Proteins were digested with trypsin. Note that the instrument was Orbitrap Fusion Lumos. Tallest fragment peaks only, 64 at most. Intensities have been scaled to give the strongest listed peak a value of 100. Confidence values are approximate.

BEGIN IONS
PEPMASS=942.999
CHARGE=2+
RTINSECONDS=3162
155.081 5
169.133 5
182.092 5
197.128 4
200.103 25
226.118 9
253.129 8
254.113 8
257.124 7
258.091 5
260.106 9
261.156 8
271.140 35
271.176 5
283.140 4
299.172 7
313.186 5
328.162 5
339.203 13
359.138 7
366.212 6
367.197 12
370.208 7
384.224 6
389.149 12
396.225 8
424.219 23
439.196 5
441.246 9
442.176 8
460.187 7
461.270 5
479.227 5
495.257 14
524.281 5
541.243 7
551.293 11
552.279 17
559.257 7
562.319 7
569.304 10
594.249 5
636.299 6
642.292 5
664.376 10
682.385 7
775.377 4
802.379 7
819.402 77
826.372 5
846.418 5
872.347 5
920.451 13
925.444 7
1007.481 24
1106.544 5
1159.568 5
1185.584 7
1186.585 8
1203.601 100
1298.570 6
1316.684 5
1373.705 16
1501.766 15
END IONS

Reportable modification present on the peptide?
Yes; carbamidomethylation on C14.

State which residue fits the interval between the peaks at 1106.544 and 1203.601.
The residue mass of proline (P) is 97.053, which matches the gap of 97.057.

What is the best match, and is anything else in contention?
QAALGAGLPVSTPC(cam)TTVNK, probability 99%

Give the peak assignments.
169.133	internal PV-28
182.092	b2-18
197.128	internal PV
200.103	b2
253.129	b3-18
254.113	b3-17
258.091	internal PC(cam)
261.156	y2
271.140	b3
299.172	internal LGAG
313.186	internal AALG
339.203	internal AGLP
359.138	internal TPC(cam)
366.212	b4-18
367.197	b4-17
384.224	b4
424.219	b5-17
441.246	b5
460.187	internal TPC(cam)T
461.270	y4
495.257	b6-17
551.293	b7-18
552.279	b7-17
559.257	internal PC(cam)TTV
562.319	y5
569.304	b7
642.292	internal PVSTPC(cam)
664.376	b8-18
682.385	b8
802.379	y7-17
819.402	y7
920.451	y8
1007.481	y9
1106.544	y10
1185.584	y11-18
1186.585	y11-17
1203.601	y11
1316.684	y12
1373.705	y13
1501.766	y15

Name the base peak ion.
m/z 1203.601 is y11: the last 11 residues (PVSTPCTTVNK), charge 1+.

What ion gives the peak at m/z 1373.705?
Ion: y13. m/z: 1373.705. Corresponds to the last 13 residues (GLPVSTPCTTVNK), charge 1+.